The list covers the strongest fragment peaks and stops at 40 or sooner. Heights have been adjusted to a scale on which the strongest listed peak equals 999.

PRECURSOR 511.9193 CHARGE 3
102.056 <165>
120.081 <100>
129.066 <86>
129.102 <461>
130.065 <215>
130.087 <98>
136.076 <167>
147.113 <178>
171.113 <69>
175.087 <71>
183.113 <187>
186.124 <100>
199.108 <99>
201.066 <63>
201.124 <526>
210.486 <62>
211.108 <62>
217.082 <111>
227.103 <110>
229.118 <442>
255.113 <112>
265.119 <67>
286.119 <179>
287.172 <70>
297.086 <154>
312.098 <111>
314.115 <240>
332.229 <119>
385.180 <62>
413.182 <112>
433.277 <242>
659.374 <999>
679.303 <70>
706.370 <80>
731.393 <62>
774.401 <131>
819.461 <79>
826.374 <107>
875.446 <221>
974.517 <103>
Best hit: EW(ox)VEVTDPETGKK
Posterior probability: 0.75
Competing matches: something else (prob. 0.25)
Precursor neutral mass: 1532.736 Da
Marked peaks:
102.056 a1
129.102 y1-H2O
130.087 y1-NH3
147.113 y1
287.172 TGK internal
314.115 b2-H2O
332.229 y3
413.182 b3-H2O
433.277 y4
659.374 y6
774.401 y7
875.446 y8
974.517 y9

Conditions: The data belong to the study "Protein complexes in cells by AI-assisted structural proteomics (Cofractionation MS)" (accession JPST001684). organism=Bacillus subtilis subsp. subtilis str. 168. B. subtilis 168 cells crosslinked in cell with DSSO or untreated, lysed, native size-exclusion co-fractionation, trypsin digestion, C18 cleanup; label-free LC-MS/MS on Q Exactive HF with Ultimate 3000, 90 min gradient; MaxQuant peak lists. Recorded for this sample: strain: 168. Enzyme used for proteolysis: trypsin.